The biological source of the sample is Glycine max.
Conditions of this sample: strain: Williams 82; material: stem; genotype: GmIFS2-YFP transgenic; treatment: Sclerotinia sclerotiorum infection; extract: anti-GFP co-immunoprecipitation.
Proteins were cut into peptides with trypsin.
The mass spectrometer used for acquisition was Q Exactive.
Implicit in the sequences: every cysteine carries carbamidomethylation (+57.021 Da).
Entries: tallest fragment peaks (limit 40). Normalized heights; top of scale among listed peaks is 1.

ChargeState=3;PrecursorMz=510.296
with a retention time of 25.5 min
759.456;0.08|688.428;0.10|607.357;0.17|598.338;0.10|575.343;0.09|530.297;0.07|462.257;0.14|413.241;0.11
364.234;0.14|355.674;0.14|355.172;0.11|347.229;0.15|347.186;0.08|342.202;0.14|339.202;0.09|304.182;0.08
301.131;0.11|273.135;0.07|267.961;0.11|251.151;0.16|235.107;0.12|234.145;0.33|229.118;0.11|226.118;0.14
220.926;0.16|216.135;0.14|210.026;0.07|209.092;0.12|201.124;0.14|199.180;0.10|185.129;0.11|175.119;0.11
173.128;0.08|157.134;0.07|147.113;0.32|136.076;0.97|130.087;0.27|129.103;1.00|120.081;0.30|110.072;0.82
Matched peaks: 129.10 = y1-H2O, 136.08 = immonium Y, 110.07 = immonium H, 234.15 = y2, 147.11 = y1, 130.09 = y1-NH3, 607.36 = b5, 251.15 = int LH, 347.23 = y3, 201.12 = int LS, 462.26 = y4, 364.23 = int LLH, 342.20 = int LID, 226.12 = b2-H2O, 216.14 = a2, 235.11 = int YA, 229.12 = int ID, 185.13 = int AL, 301.13 = int HY, 413.24 = int ALID, 688.43 = y6, 339.20 = b3-H2O, 575.34 = y5, 173.13 = int LS-CO, 759.46 = y7, 304.18 = b5++, 530.30 = y9++, 157.13 = int AL-CO, 273.14 = int HY-CO
Possible identities:
1) DKLLHYALIDLSK - firm
PTMs: none; Theoretical neutral mass: 1527.8661 Da; Bonds covered: 9 of 12; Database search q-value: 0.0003; Neutral mass: 1527.866 Da; Order not fixed by the main ion series: D1-L4